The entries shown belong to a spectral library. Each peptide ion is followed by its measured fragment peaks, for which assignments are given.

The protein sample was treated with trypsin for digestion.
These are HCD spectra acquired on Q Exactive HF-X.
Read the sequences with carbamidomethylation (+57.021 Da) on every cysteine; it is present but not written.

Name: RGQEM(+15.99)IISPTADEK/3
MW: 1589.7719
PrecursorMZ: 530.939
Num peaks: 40
110.073 15
129.104 68 y(1)-H2O
130.088 15 y(1)-NH3
134.047 19
136.078 28
143.120 78
145.099 23
147.115 38 y(1)
171.115 38
173.095 21
175.121 67
189.089 14
218.153 39
237.138 17
244.097 16
274.107 25
276.159 18 y(2)
309.641 63 b(5)++
314.175 17
320.187 16
471.237 30 b(4)
473.771 36
498.321 33
501.264 47
513.289 81
514.276 35
536.782 20
560.285 18
618.274 83 b(5)
660.329 56 y(6)
673.331 15
703.366 32 a(6)
712.373 18
731.360 69 b(6)
746.365 19
747.363 100 y(7)
791.376 15
811.405 23
860.457 29
1001.520 35
Estimated confidence: 0.99

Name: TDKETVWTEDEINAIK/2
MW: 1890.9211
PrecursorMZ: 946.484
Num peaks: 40
120.083 34
129.104 63 y(1)-H2O
136.078 9
147.115 21 y(1)
216.101 20
260.199 8 y(2)
276.169 11
297.159 8
300.913 7
300.954 13
309.185 100
327.169 10 b(3)-H2O
329.186 13
345.182 20 b(3)
445.283 20 y(4)
456.213 19 b(4)-H2O
474.225 45 b(4)
557.264 9 b(5)-H2O
575.273 25 b(5)
656.334 28 b(6)-H2O
674.346 47 b(6)
687.412 14 y(6)
760.396 13
802.438 10 y(7)
838.443 19 y(14)++
860.425 15 b(7)
928.467 11
931.484 18 y(8)
936.936 8
937.476 26 prec-H2O++
938.461 9
1032.536 53 y(9)
1089.541 8
1090.565 8
1218.616 93 y(10)
1220.597 9
1317.686 28 y(11)
1418.732 29 y(12)
1547.758 13
1584.780 14
Estimated confidence: 0.99

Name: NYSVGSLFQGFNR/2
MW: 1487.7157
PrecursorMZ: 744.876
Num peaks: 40
101.073 19 imm Q
129.104 20
136.078 56 imm Y
145.099 14
147.115 13
173.094 16
175.122 12 y(1)
185.167 13
187.110 24 internal SV
213.163 15
215.106 20
216.101 22
226.122 23
250.122 76 a(2)
278.117 53 b(2)
286.144 13
325.191 16
347.139 51 b(3)-H2O
351.172 27
365.150 16 b(3)
471.299 100
490.199 12
493.258 18 y(4)
508.210 16
542.337 54
603.285 14
621.308 25
641.408 40
727.384 16
734.375 16
735.442 13
754.492 51
768.390 28 y(6)
867.578 39
936.459 16
968.507 15 y(8)
980.665 19
1025.529 78 y(9)
1124.601 24 y(10)
1211.632 42 y(11)
Estimated confidence: 0.99